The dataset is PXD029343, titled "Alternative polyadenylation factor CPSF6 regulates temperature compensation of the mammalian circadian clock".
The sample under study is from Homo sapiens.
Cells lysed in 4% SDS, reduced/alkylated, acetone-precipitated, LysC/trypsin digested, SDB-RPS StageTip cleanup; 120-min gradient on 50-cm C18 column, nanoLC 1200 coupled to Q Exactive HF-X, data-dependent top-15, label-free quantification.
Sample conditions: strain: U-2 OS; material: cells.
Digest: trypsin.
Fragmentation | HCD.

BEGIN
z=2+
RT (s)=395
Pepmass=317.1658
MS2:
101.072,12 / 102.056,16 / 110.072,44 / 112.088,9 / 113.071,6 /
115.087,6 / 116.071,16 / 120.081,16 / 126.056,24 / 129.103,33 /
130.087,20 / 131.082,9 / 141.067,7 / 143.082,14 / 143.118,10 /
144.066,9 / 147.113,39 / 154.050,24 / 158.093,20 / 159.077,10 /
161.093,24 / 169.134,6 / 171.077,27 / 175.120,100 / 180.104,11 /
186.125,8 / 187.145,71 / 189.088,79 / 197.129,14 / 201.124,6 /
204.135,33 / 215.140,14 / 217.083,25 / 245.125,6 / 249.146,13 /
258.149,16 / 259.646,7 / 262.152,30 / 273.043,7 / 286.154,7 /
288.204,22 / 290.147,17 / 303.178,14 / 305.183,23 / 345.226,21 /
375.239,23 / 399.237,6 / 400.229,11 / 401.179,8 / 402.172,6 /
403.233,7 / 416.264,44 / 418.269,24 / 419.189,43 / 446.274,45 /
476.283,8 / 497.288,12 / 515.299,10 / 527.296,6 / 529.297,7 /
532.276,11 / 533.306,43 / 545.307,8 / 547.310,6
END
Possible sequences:
1. TSSPGGK, 0.90
Mods: none | Elemental formula: C25H44N8O11 | Monoisotopic mass: 632.3130 Da | Explained intensity: 22% | Cleavages seen: 4 of 6 | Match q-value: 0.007 | Source protein: Ras-associated and pleckstrin homology domains-containing protein 1 (RAPH1, Q70E73) | Precursor neutral mass: 632.317 Da
Assigned peaks: 147.113 -> y1+ | 204.135 -> y2+ | 532.276 -> y6+ | 189.088 -> b2+ | 129.103 -> y1-H2O+ | 130.087 -> y1-NH3+ | 186.125 -> y2-H2O+ | 171.077 -> b2-H2O+ | 161.093 -> a2+